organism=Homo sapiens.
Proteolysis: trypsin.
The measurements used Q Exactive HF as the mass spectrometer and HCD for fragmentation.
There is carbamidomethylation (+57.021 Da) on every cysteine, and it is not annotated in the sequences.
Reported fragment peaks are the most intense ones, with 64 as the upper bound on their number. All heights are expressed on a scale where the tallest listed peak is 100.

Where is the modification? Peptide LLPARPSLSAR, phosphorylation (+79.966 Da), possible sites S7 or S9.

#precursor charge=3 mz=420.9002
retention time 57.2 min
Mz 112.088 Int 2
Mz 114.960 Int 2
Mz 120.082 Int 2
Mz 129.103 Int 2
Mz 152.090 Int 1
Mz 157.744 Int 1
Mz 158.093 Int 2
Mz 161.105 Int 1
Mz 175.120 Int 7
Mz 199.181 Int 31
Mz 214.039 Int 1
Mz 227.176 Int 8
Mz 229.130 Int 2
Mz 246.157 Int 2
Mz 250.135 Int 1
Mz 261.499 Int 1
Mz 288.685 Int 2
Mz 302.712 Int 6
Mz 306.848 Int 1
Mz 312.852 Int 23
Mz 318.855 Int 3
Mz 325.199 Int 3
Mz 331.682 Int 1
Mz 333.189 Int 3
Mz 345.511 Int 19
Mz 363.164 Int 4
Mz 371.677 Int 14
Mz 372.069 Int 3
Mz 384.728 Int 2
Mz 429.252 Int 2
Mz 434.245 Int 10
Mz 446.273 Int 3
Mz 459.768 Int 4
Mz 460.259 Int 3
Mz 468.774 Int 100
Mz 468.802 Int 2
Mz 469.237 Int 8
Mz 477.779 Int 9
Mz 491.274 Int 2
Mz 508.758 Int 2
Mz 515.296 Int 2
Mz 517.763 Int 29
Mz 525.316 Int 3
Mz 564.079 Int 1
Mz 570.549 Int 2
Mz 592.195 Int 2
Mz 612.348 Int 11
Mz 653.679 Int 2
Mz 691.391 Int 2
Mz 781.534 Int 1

Putting the modification on S7 matches y3 at 333.189 and y4 at 446.273; putting it on S9 does not. It is on S7, making the peptide LLPARPS[Phospho]LSAR.

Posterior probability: 0.99
Assigned peaks:
175.12 → y1
246.16 → y2
333.19 → y3
446.27 → y4
469.24 → y8(2+)
517.76 → y9(2+)
345.51 → y9(3+)
227.18 → b2
158.09 → y1-NH3
229.13 → y2-NH3
515.30 → y5-H3PO4
612.35 → y6-H3PO4
384.73 → y7-H3PO4(2+)
468.77 → y9-H3PO4(2+)
508.76 → y9-H2O(2+)
525.32 → y10-H3PO4(2+)
199.18 → a2
325.20 → int. PAR
112.09 → imm R-NH3